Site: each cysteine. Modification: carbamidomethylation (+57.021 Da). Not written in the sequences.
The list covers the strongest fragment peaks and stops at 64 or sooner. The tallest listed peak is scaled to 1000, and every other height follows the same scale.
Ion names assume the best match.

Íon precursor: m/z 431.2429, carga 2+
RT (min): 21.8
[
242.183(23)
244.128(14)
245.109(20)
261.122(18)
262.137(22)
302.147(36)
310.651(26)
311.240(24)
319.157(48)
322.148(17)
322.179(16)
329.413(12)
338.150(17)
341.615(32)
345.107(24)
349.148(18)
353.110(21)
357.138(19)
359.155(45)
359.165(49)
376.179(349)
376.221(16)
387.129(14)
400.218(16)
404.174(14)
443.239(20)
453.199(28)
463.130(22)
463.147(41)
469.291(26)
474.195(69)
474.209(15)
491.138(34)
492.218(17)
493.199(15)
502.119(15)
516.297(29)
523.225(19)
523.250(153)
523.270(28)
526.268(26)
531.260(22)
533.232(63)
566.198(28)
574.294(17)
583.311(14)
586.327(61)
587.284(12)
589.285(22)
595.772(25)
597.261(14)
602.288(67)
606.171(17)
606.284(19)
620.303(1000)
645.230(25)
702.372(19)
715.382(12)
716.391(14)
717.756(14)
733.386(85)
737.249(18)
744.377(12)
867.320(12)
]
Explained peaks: 262.137 y2+; 319.157 y3+; 376.179 y4+; 523.250 y5+; 620.303 y6+; 310.651 y6++; 733.386 y7+; 242.183 b2+; 715.382 b7+; 244.128 y2-H2O+; 245.109 y2-NH3+; 359.155 y4-NH3+; 602.288 y6-H2O+; 302.147 y6-NH3++; 583.311 b6-NH3+; 311.240 a3+; 359.165 internal PFGG; 474.195 internal PFGGD
Rank 1: KLPFGGDK - near certain
Formula: C40H64N10O11
Calculated monoisotopic mass: 860.4756 Da
Mass error: -5.1 ppm
Intensity explained: 67%
Protein match: DUF1353 domain-containing protein (CCNA_00218, A0A0H3C324)
Position in protein: 239-246
Measured neutral mass: 860.471 Da
Termini: one end was not made by the enzyme
Order not fixed by the main ion series: none

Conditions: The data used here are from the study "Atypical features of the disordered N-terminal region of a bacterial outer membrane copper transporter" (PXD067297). The sample was prepared from Caulobacter vibrioides NA1000. Sample conditions: strain: NA1000; medium: PYE. The protease used was trypsin. The spectra were recorded on timsTOF Pro.